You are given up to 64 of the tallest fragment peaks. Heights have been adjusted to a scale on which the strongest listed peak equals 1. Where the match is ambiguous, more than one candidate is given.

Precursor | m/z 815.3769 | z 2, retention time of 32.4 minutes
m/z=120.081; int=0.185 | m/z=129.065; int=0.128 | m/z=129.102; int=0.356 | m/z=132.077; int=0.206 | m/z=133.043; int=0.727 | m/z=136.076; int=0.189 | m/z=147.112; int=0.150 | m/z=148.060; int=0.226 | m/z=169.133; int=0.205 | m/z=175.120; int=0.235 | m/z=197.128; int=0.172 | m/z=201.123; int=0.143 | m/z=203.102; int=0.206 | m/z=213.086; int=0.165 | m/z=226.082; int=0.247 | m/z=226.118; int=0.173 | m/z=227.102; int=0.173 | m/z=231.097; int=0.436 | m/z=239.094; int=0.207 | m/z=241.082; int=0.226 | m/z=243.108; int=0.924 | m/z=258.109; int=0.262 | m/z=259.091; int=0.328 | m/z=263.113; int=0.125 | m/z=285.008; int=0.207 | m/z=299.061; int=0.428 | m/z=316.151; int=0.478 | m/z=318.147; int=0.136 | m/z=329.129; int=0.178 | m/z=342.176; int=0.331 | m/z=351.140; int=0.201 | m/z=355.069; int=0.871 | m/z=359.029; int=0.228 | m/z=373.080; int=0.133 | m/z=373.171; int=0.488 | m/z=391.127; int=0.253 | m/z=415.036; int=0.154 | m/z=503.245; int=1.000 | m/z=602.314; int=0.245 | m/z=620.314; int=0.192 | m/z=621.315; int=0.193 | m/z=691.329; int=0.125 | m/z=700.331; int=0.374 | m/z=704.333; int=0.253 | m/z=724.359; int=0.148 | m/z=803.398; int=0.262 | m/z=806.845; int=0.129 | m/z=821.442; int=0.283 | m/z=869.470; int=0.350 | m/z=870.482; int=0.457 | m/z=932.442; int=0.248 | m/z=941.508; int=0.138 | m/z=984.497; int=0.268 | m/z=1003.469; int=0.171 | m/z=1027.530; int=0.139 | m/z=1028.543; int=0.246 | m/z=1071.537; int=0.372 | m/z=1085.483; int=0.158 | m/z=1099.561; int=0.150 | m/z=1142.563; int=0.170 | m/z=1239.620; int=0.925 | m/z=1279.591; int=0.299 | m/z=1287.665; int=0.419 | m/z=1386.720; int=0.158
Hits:
  TEC[+57.0215]PASYSLTNTASK	very high, 99%
Chemical formula: C67H108N18O27S
Calculated mass: 1628.7352 Da
Error: +2.5 ppm
Explained intensity: 36%
Backbone bonds with an ion: 8 of 14
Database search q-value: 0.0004
Neutral mass: 1628.739 Da
Annotated peaks:
147.11	y1
621.32	y6
821.44	y8
984.50	y9
1071.54	y10
1142.56	y11
1239.62	y12
620.31	y12^2
700.33	y13^2
231.10	b2
391.13	b3
129.10	y1-H2O
503.25	y5-NH3
691.33	y13-H2O^2
213.09	b2-H2O
203.10	a2
329.13	int C[+57.0215]PA
133.04	imm C(cam)
136.08	imm Y

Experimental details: Enzyme: trypsin. Fragmentation technique: HCD.